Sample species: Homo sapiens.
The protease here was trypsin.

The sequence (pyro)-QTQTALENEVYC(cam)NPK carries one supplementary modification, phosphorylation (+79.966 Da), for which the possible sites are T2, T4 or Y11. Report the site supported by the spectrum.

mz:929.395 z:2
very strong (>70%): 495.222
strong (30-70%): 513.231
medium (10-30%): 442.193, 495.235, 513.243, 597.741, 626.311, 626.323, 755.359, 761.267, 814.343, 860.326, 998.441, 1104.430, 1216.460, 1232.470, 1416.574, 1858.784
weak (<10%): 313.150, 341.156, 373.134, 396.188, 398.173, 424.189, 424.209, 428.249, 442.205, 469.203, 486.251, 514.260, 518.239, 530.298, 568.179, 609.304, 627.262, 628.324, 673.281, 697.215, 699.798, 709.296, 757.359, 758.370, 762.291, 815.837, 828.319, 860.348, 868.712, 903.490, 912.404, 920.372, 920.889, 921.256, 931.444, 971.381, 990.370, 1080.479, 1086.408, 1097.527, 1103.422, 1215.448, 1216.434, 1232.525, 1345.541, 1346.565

Site assignment: Y11 ((pyro)-QTQTALENEVY(ph)C(cam)NPK). Supporting ion data: b5 at 513.231, b6 at 626.311 and y9 at 1232.470. Fit: Y11, not T4. When tested against b5 at 513.231, b6 at 626.311 and y9 at 1232.470, the placement at Y11 holds and the placement at T2 does not.

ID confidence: near certain, 99%
Fragment matches: 313.150 -> a3, 373.134 -> internal ENE, 424.189 -> b4-H2O, 442.193 -> b4, 495.222 -> b5-H2O, 513.231 -> b5, 518.239 -> y4, 626.311 -> b6, 673.281 -> y10^2+, 699.798 -> y11-H2O^2+, 755.359 -> b7, 761.267 -> y5, 814.343 -> y13-H2O^2+, 860.348 -> y6, 920.372 -> parent-H2O^2+, 920.889 -> parent-NH3^2+, 971.381 -> y7-H2O, 998.441 -> b9, 1080.479 -> b10-NH3, 1086.408 -> y8-NH3, 1097.527 -> b10, 1103.422 -> y8, 1215.448 -> y9-NH3, 1232.470 -> y9, 1345.541 -> y10, 1416.574 -> y11